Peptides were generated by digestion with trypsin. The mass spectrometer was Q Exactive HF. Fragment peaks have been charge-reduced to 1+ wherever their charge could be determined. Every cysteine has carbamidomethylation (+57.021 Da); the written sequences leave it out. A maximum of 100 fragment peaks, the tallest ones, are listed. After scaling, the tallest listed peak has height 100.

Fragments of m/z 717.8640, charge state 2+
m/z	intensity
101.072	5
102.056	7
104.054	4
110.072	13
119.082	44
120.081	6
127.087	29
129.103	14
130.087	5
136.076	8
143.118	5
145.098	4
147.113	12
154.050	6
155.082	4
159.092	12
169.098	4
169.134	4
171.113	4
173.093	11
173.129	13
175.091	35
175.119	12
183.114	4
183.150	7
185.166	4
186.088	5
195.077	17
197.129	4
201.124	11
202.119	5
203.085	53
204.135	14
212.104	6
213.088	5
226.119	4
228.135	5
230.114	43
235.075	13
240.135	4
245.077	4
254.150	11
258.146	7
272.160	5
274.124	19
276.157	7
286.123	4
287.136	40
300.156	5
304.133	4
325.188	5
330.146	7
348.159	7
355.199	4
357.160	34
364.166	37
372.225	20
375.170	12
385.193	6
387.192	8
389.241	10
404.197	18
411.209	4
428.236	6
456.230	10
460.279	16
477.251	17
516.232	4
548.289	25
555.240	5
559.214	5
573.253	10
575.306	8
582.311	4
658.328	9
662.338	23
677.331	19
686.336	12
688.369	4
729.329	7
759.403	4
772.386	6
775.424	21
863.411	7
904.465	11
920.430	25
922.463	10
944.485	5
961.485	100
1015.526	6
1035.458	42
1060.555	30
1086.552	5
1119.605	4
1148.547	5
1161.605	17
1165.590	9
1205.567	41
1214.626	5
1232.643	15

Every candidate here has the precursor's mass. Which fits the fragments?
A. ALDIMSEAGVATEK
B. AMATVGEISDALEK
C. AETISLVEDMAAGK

B
For the b and y ions, the match counts are 3 for A, 15 for B and 3 for C.

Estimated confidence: 99%
Annotated peaks: 102.056 = imm(E), 104.054 = imm(M), 129.103 = y1-H2O, 130.087 = y1-NH3, 147.113 = y1, 175.091 = a2, 203.085 = b2, 254.150 = internal ATV-H2O, 258.146 = y2-H2O, 272.160 = internal ATV, 274.124 = b3, 276.157 = y2, 286.123 = internal MAT-H2O, 300.156 = internal GEI, 304.133 = internal MAT, 357.160 = b4-H2O, 375.170 = b4, 387.192 = internal TVGE, 389.241 = y3, 456.230 = b5-H2O, 460.279 = y4, 575.306 = y5, 662.338 = y6, 775.424 = y7, 904.465 = y8, 961.485 = y9, 1060.555 = y10, 1161.605 = y11, 1214.626 = y12-H2O, 1232.643 = y12